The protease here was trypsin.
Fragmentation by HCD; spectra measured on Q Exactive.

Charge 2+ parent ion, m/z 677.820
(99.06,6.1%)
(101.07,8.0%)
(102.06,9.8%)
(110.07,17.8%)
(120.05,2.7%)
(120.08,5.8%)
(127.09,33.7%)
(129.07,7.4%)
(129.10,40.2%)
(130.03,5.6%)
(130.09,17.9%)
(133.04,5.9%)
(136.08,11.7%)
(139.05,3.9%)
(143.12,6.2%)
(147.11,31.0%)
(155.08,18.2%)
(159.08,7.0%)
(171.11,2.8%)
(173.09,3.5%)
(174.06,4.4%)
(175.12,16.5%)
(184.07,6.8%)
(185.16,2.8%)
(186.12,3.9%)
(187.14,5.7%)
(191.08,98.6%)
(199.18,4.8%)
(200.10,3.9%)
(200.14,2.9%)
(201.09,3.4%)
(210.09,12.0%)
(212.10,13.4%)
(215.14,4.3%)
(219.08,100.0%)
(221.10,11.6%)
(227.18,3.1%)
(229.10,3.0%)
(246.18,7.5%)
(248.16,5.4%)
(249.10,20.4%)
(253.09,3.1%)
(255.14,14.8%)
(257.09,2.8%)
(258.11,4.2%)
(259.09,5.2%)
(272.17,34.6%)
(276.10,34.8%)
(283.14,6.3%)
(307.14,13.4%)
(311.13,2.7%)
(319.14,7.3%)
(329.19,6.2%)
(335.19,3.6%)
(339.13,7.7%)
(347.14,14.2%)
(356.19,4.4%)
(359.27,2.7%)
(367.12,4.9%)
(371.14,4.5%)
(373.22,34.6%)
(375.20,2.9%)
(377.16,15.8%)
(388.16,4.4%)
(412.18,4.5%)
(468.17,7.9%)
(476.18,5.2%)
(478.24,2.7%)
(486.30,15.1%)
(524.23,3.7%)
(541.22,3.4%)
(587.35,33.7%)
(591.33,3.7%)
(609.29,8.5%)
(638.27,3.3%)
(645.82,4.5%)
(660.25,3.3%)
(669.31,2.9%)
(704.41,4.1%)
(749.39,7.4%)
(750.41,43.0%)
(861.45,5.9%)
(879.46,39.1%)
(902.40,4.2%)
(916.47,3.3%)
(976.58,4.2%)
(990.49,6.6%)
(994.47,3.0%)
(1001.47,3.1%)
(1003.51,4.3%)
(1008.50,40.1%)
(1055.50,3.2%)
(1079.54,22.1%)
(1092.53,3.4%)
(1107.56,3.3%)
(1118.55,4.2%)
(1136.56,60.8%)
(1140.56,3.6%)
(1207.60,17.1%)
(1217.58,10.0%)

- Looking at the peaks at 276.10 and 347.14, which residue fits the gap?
  A residue mass of 71.04, that of alanine (A), matches the observed gap of 71.04.

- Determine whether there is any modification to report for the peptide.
  Modified: yes (oxidation on M1).

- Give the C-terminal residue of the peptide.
  Arginine (R).

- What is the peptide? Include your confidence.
  M(+15.99)AGAEEYTITPR, 0.99

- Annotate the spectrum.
  AG-28 internal	101.07
imm. E	102.06
a1	120.05
AG internal	129.07
imm. Y	136.08
b2-64	155.08
AE-28 internal	173.09
y1	175.12
TI-28 internal	187.14
a2	191.08
AGA internal	200.10
AE internal	201.09
b3-64	212.10
TI internal	215.14
b2	219.08
y2-17	255.14
GAE internal	258.11
EE internal	259.09
y2	272.17
b3	276.10
b4-64	283.14
a4	319.14
b4	347.14
y3-17	356.19
y3	373.22
b5-64	412.18
b5	476.18
y4	486.30
b6-64	541.22
y5	587.35
p-64^2+	645.82
p-17^2+	669.31
y6	750.41
y7-18	861.45
y7	879.46
y8-18	990.49
y8	1008.50
y9	1079.54
y10-18	1118.55
y10	1136.56
y11	1207.60

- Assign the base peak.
  mz=219.08; ion=b2; description=the first 2 residues (MA), charge 1+

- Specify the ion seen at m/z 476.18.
  What appears at m/z 476.18 is b5, namely the first 5 residues (MAGAE), charge 1+.

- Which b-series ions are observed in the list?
  b2, b3, b4 and b5.

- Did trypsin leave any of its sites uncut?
  No site was missed.